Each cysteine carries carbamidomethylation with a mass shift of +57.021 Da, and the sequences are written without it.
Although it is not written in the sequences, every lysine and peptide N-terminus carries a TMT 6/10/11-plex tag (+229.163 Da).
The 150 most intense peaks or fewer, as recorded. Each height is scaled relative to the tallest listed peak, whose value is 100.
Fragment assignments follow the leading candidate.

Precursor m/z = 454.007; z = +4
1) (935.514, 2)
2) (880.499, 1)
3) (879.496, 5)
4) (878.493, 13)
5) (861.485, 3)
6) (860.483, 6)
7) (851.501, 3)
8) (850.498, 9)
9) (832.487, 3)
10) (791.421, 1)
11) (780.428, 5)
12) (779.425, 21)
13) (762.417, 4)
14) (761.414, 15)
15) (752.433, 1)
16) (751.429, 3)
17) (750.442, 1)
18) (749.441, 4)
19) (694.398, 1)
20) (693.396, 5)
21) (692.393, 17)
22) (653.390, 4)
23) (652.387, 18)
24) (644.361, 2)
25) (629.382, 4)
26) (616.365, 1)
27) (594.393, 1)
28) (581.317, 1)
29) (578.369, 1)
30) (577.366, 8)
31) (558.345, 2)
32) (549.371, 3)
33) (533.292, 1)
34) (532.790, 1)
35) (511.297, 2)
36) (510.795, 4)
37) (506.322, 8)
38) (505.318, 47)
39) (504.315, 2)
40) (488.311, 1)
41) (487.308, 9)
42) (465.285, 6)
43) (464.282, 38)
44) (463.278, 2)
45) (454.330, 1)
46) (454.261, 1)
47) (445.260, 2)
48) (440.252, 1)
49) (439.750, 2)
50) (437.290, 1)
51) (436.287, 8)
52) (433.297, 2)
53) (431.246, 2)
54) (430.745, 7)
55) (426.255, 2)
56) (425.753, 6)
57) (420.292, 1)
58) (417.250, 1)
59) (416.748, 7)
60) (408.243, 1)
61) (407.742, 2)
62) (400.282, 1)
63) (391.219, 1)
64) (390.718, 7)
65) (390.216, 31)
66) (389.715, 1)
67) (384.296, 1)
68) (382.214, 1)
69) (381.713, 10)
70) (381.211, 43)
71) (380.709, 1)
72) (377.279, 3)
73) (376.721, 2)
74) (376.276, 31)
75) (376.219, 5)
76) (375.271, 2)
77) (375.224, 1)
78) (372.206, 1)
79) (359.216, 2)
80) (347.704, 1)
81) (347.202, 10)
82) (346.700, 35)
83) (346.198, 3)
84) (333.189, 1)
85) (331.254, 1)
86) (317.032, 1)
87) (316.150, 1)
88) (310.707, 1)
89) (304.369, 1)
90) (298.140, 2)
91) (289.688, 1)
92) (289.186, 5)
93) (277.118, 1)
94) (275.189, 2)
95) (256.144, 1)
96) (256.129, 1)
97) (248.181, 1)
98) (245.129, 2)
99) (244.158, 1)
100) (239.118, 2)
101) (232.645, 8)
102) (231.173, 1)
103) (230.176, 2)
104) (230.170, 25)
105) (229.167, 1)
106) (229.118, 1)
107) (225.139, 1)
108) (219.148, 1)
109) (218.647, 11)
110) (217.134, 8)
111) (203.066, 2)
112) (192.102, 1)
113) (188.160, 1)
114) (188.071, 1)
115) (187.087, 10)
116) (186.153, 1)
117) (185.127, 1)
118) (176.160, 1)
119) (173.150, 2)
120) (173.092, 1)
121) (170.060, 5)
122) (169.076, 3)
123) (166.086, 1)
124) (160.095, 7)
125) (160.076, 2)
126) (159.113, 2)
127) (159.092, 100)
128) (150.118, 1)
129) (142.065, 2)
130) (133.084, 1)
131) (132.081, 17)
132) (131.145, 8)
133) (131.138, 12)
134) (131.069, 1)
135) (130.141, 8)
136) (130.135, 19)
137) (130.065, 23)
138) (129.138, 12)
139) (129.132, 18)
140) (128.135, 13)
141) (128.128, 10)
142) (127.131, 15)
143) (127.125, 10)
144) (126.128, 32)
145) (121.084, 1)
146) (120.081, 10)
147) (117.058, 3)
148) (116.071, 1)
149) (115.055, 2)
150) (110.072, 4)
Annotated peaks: y1+ 376.276; y2+ 505.318; y3+ 652.387; y4+ 749.441; y4++ 375.224; y5+ 935.514; b2+ 464.282; b2++ 232.645; b3+ 577.366; b3++ 289.186; b4+ 692.393; b4++ 346.700; b5+ 779.425; b5++ 390.216; b6+ 878.493; b6++ 439.750; b7++ 532.790; b8++ 581.317; y2-H2O+ 487.308; y2-H2O++ 244.158; b5-H2O+ 761.414; b5-H2O++ 381.211; b6-H2O+ 860.483; b6-H2O++ 430.745; a2+ 436.287; a3+ 549.371; a5+ 751.429; a6+ 850.498; internal DS 203.066; internal PF-CO 217.134; internal ID 229.118; internal PF 245.129; internal FE 277.118; internal IDS-H2O 298.140; internal IDS 316.150; imm H 110.072; imm F 120.081; imm W 159.092; tag ion 230.170; tag reporter 126.128; tag reporter 127.125; tag reporter 127.131; tag reporter 128.128; tag reporter 128.135; tag reporter 129.132; tag reporter 129.138; tag reporter 130.135; tag reporter 130.141; tag reporter 131.138; tag reporter 131.145; imm F M+1 121.084; imm W M+1 160.095; tag ion M+1 231.173; b3++ M+1 289.688; b4++ M+1 347.202; b4++ M+2 347.704; y1+ M+1 377.279; b5-H2O++ M+1 381.713; b5-H2O++ M+2 382.214; b5++ M+1 390.718; b5++ M+2 391.219; b6-H2O++ M+1 431.246; a2+ M+1 437.290; b6++ M+1 440.252; b2+ M+1 465.285; y2-H2O+ M+1 488.311; y2+ M+1 506.322; b7++ M+1 533.292; b3+ M+1 578.369; y3+ M+1 653.390; b4+ M+1 693.396; b4+ M+2 694.398; y4+ M+1 750.442; a5+ M+1 752.433; b5-H2O+ M+1 762.417; b5+ M+1 780.428; a6+ M+1 851.501; b6-H2O+ M+1 861.485; b6+ M+1 879.496; b6+ M+2 880.499
Top hit: PHIDSVWPFEK
Conf.: 0.99
Calculated monoisotopic mass: 1811.9976 Da
Share of listed intensity explained: 82%
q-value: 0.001
Protein match: Synaptic vesicle membrane protein VAT-1 homolog (VAT1, Q99536)
Taxon: Homo sapiens
Neutral mass: 1811.999 Da

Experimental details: Sample organism: Homo sapiens. Recorded for this sample: run type: fraction series; material: cells; fraction: 7. Peptides were generated by digestion with trypsin. How were the spectra acquired? On Q Exactive HF, using HCD.